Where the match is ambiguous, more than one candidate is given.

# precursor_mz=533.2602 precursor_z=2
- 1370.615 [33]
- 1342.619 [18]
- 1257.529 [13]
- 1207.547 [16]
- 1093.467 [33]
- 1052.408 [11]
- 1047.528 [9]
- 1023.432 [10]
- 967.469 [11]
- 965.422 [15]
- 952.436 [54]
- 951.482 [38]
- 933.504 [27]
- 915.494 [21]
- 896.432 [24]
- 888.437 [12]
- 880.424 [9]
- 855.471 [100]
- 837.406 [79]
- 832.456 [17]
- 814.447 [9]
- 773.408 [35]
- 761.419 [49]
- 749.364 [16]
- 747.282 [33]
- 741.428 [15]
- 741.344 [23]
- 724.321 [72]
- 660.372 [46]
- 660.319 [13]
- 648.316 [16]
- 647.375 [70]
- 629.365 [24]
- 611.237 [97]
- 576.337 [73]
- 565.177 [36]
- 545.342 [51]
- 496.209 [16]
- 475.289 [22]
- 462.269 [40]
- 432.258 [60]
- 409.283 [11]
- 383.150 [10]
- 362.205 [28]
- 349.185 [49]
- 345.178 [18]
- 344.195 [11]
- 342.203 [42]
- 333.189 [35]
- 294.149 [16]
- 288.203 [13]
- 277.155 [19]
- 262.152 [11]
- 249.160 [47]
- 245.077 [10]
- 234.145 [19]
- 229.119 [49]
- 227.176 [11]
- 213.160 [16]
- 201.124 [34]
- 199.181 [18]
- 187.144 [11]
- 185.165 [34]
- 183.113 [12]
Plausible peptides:
  LDLLDSDM(ox)K - 0.99
Elemental formula: C44H76N10O18S | Precursor mass error: -0.1 ppm | Share of listed intensity explained: 28% | Bonds covered: 6 of 8 | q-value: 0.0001 | Protein match: Antiviral protein SKI8 (SKI8, Q02793) | Protein's organism: Saccharomyces cerevisiae
Marked peaks: 201.124: a2+; 229.119: b2+; 294.149: y2+; 342.203: b3+; 345.178: y3-CH4SO+; 496.209: y4+; 611.237: y5+; 660.319: y6-CH4SO+; 724.321: y6+; 773.408: y7-CH4SO+; 837.406: y7+; 888.437: y8-CH4SO+; 952.436: y8+

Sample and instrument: Source species: Saccharomyces cerevisiae. Sample details: material: affinity pull-down eluate. The digest was prepared with trypsin. Instrument | Orbitrap Fusion Lumos. Note that fragments of known charge are reported as if singly charged.